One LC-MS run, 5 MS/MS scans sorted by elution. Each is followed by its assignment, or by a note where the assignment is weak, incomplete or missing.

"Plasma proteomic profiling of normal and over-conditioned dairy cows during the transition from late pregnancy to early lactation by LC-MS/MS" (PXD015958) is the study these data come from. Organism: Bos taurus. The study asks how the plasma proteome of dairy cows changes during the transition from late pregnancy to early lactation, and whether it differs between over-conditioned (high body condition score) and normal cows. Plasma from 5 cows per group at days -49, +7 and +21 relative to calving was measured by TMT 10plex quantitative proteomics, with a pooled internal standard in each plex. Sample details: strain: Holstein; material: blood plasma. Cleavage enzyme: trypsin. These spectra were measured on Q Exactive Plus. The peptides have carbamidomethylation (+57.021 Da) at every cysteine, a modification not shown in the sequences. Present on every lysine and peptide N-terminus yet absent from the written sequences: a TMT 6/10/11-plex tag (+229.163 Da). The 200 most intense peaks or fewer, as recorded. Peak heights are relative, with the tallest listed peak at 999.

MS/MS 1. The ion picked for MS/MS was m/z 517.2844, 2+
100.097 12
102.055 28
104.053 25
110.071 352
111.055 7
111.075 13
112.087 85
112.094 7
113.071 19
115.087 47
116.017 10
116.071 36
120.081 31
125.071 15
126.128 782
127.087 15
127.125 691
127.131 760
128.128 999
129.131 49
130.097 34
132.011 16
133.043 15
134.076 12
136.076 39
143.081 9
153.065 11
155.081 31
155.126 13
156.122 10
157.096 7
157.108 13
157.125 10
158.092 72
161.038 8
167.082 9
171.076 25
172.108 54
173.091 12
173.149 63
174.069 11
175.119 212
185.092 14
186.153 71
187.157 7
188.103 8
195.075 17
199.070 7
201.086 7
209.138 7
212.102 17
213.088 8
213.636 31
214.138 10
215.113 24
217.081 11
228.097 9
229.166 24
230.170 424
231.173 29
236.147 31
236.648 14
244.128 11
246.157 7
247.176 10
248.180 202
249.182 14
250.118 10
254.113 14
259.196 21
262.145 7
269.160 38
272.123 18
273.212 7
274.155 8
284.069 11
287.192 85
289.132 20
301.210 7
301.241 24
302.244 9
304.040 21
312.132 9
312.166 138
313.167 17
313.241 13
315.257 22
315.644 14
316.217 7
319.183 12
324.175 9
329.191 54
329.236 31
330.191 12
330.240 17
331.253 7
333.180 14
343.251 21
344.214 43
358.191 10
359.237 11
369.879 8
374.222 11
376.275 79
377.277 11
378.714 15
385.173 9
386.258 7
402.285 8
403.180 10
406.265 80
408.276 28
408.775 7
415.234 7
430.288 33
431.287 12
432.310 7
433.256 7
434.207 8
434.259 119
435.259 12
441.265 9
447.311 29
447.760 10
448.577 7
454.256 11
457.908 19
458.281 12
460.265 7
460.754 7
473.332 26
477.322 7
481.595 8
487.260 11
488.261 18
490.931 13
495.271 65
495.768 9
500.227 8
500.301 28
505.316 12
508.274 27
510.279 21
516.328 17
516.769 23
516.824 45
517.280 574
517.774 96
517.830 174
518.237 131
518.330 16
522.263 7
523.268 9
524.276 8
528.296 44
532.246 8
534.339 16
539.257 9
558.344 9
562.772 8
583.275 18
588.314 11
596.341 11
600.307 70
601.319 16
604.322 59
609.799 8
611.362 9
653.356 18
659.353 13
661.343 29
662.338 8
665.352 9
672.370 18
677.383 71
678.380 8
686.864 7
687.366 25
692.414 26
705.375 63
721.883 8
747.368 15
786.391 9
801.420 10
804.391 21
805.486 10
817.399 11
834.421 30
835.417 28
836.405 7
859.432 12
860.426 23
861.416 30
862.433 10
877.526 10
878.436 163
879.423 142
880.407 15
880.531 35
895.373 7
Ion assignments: {"175.119": "y1", "329.191": "y3", "487.260": "y5", "600.307": "y6", "747.368": "y7", "287.192": "b1", "434.259": "b2", "604.322": "b4", "705.375": "b5", "859.432": "b7", "157.108": "y1-H2O", "158.092": "y1-NH3", "215.113": "y2-NH3", "312.166": "y3-NH3", "583.275": "y6-NH3", "687.366": "b5-H2O", "259.196": "a1", "406.265": "a2", "677.383": "a5", "508.274": "precursor-H2O(2+)", "517.280": "precursor(2+)", "254.113": "int. P[Oxidation]GT-H2O", "272.123": "int. P[Oxidation]GT", "112.087": "imm(R-NH3)", "120.081": "imm(F)", "230.170": "cleaved tag", "126.128": "reporter ion", "127.125": "reporter ion", "127.131": "reporter ion", "128.128": "reporter ion", "129.131": "reporter ion", "231.173": "cleaved tag+i", "313.167": "y3-NH3+i", "330.191": "y3+i", "435.259": "b2+i", "678.380": "a5+i"}
What it could be:
1. GFP[Oxidation]GTPGR 0.60

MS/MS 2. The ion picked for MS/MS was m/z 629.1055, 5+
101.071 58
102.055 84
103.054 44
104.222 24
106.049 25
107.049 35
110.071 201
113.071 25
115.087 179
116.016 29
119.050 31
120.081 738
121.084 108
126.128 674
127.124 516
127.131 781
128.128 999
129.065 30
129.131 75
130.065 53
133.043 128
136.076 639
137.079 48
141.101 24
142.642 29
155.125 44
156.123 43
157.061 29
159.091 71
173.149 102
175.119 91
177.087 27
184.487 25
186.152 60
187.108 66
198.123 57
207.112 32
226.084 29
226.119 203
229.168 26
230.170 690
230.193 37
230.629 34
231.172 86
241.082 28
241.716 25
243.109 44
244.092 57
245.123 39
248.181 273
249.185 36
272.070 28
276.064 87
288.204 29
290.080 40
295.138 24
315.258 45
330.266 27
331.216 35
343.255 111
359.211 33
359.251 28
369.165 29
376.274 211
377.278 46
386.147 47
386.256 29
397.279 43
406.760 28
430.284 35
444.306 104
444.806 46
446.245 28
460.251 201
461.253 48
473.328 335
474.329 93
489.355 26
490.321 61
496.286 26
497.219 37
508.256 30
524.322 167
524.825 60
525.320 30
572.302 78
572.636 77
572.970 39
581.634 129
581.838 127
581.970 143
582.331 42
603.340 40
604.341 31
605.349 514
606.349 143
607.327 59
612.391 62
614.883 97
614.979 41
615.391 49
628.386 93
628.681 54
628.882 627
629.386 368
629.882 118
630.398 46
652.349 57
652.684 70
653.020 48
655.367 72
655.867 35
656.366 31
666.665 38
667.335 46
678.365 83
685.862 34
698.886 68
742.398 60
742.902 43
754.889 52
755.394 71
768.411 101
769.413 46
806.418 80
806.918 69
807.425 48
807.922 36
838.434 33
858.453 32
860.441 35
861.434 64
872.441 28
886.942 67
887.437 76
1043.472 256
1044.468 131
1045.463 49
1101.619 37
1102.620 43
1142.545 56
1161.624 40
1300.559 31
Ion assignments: {"376.274": "y1", "473.328": "y2", "444.306": "y4(2+)", "524.322": "y5(2+)", "581.838": "y6(2+)", "655.367": "y7(2+)", "698.886": "y8(2+)", "742.398": "y9(2+)", "886.942": "y11(2+)", "343.255": "b1", "490.321": "b2", "605.349": "b3", "768.411": "b4", "1043.472": "b6", "1142.545": "b7", "359.251": "y1-NH3", "315.258": "a1", "276.064": "int. CD", "290.080": "int. Q[Deamidated]C", "102.055": "imm(E)", "120.081": "imm(F)", "133.043": "imm(C(cam))", "136.076": "imm(Y)", "230.170": "cleaved tag", "126.128": "reporter ion", "127.124": "reporter ion", "127.131": "reporter ion", "128.128": "reporter ion", "129.131": "reporter ion", "121.084": "imm(F)+i", "137.079": "imm(Y)+i", "231.172": "cleaved tag+i", "377.278": "y1+i", "444.806": "y4(2+)+i", "474.329": "y2+i", "524.825": "y5(2+)+i", "606.349": "b3+i", "655.867": "y7(2+)+i", "656.366": "y7(2+)+2i", "742.902": "y9(2+)+i", "769.413": "b4+i", "887.437": "y11(2+)+i", "1044.468": "b6+i", "1045.463": "b6+2i"}
What it could be:
1. LFDYCDVPQ[Deamidated]CESSFDCGKPK at M+1 0.65
2. LFDYCDVPQCESSFDCGKPK at M+2 0.25
Deamidation and a 13C precursor both add about 1 Da.

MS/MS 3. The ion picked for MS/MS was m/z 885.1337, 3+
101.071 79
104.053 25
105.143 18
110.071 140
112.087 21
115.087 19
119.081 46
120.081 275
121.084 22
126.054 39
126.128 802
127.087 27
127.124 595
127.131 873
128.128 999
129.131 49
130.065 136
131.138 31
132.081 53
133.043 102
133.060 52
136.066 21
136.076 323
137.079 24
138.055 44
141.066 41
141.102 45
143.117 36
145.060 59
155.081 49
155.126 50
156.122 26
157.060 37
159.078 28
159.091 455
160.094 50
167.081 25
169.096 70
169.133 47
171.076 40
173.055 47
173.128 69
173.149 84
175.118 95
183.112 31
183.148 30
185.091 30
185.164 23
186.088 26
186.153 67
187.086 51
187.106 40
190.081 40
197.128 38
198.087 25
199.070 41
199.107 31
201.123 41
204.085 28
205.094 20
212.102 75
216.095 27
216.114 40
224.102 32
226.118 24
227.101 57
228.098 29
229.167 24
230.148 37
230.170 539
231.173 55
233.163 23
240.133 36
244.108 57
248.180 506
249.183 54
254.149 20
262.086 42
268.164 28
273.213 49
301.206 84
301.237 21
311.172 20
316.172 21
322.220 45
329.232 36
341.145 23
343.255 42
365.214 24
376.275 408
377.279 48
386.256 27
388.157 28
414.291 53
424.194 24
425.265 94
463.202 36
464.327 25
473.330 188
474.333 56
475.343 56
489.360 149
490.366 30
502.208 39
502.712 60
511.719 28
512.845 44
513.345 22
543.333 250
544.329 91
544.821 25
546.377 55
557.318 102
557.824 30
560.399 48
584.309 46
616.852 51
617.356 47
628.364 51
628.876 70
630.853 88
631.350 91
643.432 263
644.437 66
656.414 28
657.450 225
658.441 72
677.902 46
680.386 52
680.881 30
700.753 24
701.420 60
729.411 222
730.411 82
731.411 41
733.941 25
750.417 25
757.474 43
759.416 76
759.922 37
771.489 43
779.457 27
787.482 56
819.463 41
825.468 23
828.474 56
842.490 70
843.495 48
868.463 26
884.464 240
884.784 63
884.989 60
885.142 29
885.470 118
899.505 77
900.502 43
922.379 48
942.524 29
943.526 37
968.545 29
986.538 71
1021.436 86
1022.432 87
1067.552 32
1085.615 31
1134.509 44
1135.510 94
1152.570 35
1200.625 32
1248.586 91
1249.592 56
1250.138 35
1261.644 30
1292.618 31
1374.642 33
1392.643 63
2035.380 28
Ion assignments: {"376.275": "y1", "489.360": "y2", "560.399": "y3", "657.450": "y4", "329.232": "y4(2+)", "771.489": "y5", "301.206": "b1", "414.291": "b2", "543.333": "b3", "1261.644": "b9", "544.821": "y8-H2O(2+)", "273.213": "a1", "133.043": "imm(C(cam))", "136.076": "imm(Y)", "230.170": "cleaved tag", "126.128": "reporter ion", "127.124": "reporter ion", "127.131": "reporter ion", "128.128": "reporter ion", "129.131": "reporter ion", "131.138": "reporter ion", "137.079": "imm(Y)+i", "231.173": "cleaved tag+i", "377.279": "y1+i", "490.366": "y2+i"}
What it could be:
1. ALECLACITGGGNTAYNPALK at M+1 0.75
2. ALECLACITGGGN[Deamidated]TAYNPALK 0.10
Deamidation and a 13C precursor both add about 1 Da.

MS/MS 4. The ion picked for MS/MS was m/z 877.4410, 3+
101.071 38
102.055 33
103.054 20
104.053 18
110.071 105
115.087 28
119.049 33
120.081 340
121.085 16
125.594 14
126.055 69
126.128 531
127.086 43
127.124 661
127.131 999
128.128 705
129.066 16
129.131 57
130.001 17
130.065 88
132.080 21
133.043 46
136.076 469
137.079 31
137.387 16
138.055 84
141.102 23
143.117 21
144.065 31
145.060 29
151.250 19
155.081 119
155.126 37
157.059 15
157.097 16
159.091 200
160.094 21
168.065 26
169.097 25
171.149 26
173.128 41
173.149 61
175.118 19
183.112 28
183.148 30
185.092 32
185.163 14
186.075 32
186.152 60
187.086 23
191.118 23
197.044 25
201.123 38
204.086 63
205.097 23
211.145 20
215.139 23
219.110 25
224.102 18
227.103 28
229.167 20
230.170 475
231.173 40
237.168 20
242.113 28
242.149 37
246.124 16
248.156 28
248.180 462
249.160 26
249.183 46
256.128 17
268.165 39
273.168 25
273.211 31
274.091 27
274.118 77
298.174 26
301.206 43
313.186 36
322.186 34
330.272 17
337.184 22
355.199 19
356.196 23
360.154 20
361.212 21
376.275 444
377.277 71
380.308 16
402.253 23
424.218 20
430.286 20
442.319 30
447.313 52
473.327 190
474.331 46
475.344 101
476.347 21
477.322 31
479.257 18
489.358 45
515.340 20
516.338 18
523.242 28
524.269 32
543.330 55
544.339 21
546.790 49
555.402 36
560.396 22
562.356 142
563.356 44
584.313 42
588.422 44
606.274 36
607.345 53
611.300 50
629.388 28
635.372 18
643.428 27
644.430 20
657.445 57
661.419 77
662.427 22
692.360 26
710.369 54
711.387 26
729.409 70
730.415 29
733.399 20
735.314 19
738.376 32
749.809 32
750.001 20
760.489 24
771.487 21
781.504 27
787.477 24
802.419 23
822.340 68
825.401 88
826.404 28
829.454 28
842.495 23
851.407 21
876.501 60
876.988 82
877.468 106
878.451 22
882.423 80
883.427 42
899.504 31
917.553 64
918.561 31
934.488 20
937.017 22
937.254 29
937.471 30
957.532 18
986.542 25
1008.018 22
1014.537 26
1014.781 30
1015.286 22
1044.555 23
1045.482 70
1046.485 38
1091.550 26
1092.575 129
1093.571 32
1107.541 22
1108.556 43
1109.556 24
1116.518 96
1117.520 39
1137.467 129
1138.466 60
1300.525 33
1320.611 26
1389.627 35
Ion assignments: {"376.275": "y1", "447.313": "y2", "607.345": "y3", "1108.556": "y8", "361.212": "b1", "524.269": "b2", "611.300": "b3", "710.369": "b4", "825.401": "b5", "882.423": "b6", "1045.482": "b7", "1116.518": "b8", "1320.611": "b10", "430.286": "y2-NH3", "937.471": "y6-NH3", "1091.550": "y8-NH3", "692.360": "b4-H2O", "1389.627": "b11-H2O", "268.165": "int. LPG", "298.174": "int. SLP", "355.199": "int. GSLP", "104.053": "imm(M)", "120.081": "imm(F)", "133.043": "imm(C(cam))", "136.076": "imm(Y)", "230.170": "cleaved tag", "126.128": "reporter ion", "127.124": "reporter ion", "127.131": "reporter ion", "128.128": "reporter ion", "129.131": "reporter ion", "121.085": "imm(F)+i", "137.079": "imm(Y)+i", "231.173": "cleaved tag+i", "377.277": "y1+i", "826.404": "b5+i", "883.427": "b6+i", "1046.485": "b7+i", "1109.556": "y8+i", "1117.520": "b8+i"}
What it could be:
1. MYSVN[Deamidated]GYAFGSLPGLSM[Oxidation]CAK at M+2 0.40

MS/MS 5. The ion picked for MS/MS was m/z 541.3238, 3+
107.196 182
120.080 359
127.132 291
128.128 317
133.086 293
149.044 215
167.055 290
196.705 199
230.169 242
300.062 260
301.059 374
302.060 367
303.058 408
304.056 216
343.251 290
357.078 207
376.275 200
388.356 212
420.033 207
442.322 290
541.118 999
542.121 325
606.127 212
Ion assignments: {"376.275": "y1", "343.251": "b1", "230.169": "cleaved tag", "127.132": "reporter ion", "128.128": "reporter ion"}
What it could be:
1. LSQVHSNIHK at M+1 0.25